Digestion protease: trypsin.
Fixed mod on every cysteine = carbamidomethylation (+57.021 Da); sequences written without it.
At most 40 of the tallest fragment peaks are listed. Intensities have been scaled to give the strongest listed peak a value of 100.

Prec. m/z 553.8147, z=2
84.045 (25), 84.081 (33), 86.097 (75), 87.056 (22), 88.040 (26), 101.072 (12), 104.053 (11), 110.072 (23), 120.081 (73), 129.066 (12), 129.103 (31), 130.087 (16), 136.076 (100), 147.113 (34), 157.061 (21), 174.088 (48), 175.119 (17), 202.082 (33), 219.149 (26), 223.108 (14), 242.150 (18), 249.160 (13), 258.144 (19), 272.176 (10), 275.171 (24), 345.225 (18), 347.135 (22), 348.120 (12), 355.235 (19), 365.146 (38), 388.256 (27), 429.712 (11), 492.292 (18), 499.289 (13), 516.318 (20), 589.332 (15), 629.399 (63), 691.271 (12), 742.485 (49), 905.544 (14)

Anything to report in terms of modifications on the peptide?
No, there is none to report.

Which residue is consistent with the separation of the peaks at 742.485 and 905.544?
The spacing of 163.059 matches tyrosine (Y), whose residue mass is 163.063.

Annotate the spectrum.
m/z 147.113: y1 +K
m/z 275.171: y2 +Q
m/z 388.256: y3 +I
m/z 516.318: y4 +Q
m/z 629.399: y5 +L
m/z 742.485: y6 +L
m/z 905.544: y7 +Y
m/z 202.082: b2 +NS
m/z 365.146: b3 +Y
m/z 129.103: y1-H2O
m/z 130.087: y1-NH3
m/z 258.144: y2-NH3
m/z 499.289: y4-NH3
m/z 347.135: b3-H2O
m/z 348.120: b3-NH3
m/z 87.056: a1
m/z 174.088: a2
m/z 242.150: int. LQ
m/z 355.235: int. LLQ
m/z 84.045: Imm-Q-NH3
m/z 84.081: Imm-K-NH3
m/z 86.097: Imm-L/I
m/z 101.072: Imm-Q
m/z 136.076: Imm-Y

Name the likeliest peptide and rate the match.
NSYLLQIQK (confident)

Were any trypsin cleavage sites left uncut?
None were missed.